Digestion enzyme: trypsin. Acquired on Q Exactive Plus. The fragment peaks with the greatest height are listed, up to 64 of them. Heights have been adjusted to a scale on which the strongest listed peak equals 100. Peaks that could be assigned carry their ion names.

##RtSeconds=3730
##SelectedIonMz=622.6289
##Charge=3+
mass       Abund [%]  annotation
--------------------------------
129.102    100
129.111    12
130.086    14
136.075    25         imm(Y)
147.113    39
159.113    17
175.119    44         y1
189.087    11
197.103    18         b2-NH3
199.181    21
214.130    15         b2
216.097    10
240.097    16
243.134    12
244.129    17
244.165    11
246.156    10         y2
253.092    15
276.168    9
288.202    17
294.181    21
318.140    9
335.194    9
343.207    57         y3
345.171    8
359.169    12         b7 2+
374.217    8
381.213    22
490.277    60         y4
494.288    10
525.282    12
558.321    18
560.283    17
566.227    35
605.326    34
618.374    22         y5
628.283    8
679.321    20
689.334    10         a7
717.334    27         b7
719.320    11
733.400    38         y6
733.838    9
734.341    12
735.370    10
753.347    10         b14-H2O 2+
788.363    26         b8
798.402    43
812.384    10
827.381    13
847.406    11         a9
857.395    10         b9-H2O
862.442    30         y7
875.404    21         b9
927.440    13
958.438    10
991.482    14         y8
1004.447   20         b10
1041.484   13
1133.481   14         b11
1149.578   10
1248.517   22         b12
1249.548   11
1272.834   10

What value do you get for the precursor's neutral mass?
1864.865 Da, i.e. (m/z − 1.00728) × 3.

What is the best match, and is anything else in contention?
GRPGYGEASEEDKFPAR
Confidence in the match: confident

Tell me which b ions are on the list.
b2, b7, b8, b9, b10, b11 and b12.

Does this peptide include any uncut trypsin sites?
1, after K13.

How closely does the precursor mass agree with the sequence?
The m/z calculates to 622.6307, so the error is -3.0 ppm.

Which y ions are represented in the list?
y1, y2, y3, y4, y5, y6, y7 and y8.